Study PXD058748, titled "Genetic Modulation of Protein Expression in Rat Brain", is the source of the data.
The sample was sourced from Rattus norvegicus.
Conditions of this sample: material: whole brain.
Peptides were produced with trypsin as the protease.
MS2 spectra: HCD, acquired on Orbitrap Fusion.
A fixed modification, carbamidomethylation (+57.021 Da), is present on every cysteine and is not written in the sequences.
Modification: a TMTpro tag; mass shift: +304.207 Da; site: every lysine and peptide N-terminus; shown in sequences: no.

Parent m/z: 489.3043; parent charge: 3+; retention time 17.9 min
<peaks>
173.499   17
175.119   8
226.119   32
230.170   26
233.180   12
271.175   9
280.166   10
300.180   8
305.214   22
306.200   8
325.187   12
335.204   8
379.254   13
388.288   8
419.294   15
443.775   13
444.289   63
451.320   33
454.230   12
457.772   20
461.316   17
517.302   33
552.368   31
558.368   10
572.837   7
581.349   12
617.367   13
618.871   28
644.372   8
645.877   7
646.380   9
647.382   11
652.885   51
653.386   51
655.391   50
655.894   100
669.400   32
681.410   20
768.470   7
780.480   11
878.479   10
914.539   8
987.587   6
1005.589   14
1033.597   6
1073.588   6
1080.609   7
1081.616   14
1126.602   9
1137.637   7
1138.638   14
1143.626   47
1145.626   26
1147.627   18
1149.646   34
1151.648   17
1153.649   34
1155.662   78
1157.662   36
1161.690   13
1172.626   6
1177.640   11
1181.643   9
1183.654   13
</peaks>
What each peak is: {"451.320": "y1 +K", "552.368": "y2 +T", "681.410": "y3 +E", "780.480": "y4 +V", "1005.589": "y6 +PQ", "461.316": "b1 +R", "558.368": "b2 +P", "914.539": "b5 +QVE", "457.772": "b5++", "987.587": "y6-H2O", "271.175": "b2-NH3++", "669.400": "b3-NH3", "335.204": "b3-NH3++", "768.470": "b4-NH3", "305.214": "tag ion"}
Potential peptides:
  RPQVETK [99%]
Mods: only the fixed ones
Precursor mass error: +0.1 ppm
Backbone bonds with an ion: 6 of 6
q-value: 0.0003